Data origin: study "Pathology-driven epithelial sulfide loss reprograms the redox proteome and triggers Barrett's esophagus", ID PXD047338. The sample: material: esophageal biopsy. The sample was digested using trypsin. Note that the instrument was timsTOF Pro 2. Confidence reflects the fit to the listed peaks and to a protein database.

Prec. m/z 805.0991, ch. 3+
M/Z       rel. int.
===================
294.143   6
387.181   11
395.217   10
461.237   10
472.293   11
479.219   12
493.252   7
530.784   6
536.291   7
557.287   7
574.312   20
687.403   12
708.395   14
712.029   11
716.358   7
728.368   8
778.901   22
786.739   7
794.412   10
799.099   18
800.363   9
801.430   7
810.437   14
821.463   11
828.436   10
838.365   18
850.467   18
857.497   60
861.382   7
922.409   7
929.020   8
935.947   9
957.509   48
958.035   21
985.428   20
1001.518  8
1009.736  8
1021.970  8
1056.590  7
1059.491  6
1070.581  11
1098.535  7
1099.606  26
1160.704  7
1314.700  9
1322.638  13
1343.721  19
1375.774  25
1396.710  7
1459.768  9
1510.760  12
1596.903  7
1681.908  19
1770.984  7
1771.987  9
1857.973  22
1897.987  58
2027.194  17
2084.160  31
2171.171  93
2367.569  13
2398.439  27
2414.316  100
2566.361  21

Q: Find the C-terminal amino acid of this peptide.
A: The residue is lysine (K).

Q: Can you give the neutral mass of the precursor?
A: Computed: 2412.275 Da. Method: (m/z − 1.00728) × 3.

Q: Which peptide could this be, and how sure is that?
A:
1. ELSGLGSALKNPFGNAGLLLGEAGK (0.99)

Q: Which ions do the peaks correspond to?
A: 387.181 = b4+; 461.237 = y5+; 557.287 = b6+; 574.312 = y6+; 687.403 = y7+; 778.901 = b16++; 799.099 = parent-H2O+++; 810.437 = b9-H2O+; 828.436 = b9+; 857.497 = y9+; 929.020 = y19++; 957.509 = y20++; 1070.581 = b11+; 1099.606 = y12+; 1314.700 = b13+; 1343.721 = y14+; 1681.908 = y17-NH3+; 2084.160 = y22+; 2171.171 = y23+

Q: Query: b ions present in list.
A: b4, b6, b9, b11, b13 and b16.

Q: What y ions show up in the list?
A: y5, y6, y7, y9, y12, y14, y19, y20, y22 and y23.